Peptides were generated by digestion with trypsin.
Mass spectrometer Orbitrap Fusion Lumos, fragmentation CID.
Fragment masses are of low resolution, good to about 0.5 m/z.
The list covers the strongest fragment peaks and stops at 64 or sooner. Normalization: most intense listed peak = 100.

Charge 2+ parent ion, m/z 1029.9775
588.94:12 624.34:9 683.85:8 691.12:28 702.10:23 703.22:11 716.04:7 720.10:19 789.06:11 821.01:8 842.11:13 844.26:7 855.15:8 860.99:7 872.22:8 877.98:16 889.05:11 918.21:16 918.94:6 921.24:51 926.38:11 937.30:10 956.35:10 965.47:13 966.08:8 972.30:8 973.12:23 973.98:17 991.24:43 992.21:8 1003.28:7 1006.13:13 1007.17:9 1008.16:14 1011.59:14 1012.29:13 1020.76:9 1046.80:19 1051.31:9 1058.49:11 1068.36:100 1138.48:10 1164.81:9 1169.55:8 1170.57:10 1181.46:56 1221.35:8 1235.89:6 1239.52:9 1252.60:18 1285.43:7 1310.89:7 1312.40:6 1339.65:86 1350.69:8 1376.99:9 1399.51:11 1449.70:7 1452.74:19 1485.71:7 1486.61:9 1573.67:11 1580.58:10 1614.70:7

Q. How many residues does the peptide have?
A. Peptide length = 18 residues.

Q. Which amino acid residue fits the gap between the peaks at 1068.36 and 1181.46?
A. The spacing comes out at 113.10. That corresponds to leucine or isoleucine (L/I), residue mass 113.08.

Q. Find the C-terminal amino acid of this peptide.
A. Lysine [K].

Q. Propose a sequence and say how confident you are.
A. EGYEQISAIFTETADQEK
Confidence: 99%

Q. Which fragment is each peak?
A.
588.94 → b5-H2O
691.12 → y6
702.10 → b6-H2O
720.10 → b6
789.06 → b7-H2O
921.24 → y8
965.47 → y17++
991.24 → b9
992.21 → b9 M+1
1020.76 → p-H2O++
1051.31 → y9-NH3
1068.36 → y9
1138.48 → b10
1181.46 → y10
1221.35 → b11-H2O
1239.52 → b11
1252.60 → y11
1339.65 → y12
1452.74 → y13
1580.58 → y14

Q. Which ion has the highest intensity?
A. m/z 1068.36 is assigned as y9, that is, the last 9 residues (FTETADQEK), charge 1+.